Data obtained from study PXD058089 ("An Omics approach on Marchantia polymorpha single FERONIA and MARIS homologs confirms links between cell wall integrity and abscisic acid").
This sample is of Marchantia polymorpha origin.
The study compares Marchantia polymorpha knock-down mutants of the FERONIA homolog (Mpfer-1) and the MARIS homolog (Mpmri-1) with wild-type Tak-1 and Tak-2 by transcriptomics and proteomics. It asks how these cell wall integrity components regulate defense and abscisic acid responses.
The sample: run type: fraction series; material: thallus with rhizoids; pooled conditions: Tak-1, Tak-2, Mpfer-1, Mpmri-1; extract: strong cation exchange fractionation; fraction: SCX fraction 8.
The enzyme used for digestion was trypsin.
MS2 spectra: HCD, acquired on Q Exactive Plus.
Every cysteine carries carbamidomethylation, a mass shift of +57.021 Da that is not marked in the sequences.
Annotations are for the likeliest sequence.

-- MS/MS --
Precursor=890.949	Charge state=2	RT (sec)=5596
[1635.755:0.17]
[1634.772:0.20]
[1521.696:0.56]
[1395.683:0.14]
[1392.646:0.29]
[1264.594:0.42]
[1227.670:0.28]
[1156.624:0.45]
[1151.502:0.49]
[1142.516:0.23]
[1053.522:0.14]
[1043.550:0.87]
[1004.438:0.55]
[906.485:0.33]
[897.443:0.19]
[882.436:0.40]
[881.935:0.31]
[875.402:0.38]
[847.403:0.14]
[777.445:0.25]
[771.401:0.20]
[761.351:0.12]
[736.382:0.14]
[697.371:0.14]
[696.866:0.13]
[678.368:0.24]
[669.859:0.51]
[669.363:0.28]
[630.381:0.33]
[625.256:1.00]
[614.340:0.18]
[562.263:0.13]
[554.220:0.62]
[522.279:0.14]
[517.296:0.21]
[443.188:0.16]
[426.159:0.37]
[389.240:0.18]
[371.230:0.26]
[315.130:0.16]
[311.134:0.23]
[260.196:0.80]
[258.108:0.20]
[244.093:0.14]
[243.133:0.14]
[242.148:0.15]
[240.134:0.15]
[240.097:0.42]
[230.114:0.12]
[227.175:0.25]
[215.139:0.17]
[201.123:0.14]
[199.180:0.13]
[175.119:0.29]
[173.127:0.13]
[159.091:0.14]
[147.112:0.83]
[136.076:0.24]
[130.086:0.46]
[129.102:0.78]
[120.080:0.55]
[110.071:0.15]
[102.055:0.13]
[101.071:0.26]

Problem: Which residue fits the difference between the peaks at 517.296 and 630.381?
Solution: It works out to 113.085, which fits leucine or isoleucine (L/I) (residue mass 113.084).

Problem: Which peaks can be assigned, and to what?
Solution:
- y1, 147.112
- y2, 260.196
- y3, 389.240
- y4, 517.296
- y5, 630.381
- y6, 777.445
- y7, 906.485
- y8, 1043.550
- y8++, 522.279
- y9, 1156.624
- y10, 1227.670
- y10++, 614.340
- y11++, 678.368
- y13++, 771.401
- b2, 240.097
- b3, 311.134
- b4, 426.159
- b5, 554.220
- b6, 625.256
- b8, 875.402
- b9, 1004.438
- b10, 1151.502
- b11, 1264.594
- b12, 1392.646
- b13, 1521.696
- b13++, 761.351
- b14, 1634.772
- y1-H2O, 129.102
- y1-NH3, 130.086
- y3-H2O, 371.230
- y11-H2O++, 669.363
- y11-NH3++, 669.859
- a8, 847.403
- prec-H2O++, 881.935
- prec-NH3++, 882.436
- internal EI-CO, 215.139
- internal QE-CO, 230.114
- internal LQ, 242.148
- internal EI, 243.133
- internal DQ, 244.093
- internal QE, 258.108
- internal QAD, 315.130
- internal QADQ, 443.188
- imm(Q), 101.071
- imm(E), 102.055
- imm(H), 110.071
- imm(F), 120.080

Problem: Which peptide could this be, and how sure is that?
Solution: [-17.0265]-QQADQALHEFLQEIK [very high, 99%]

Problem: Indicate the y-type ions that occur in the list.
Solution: y1, y2, y3, y4, y5, y6, y7, y8, y9, y10, y11 and y13.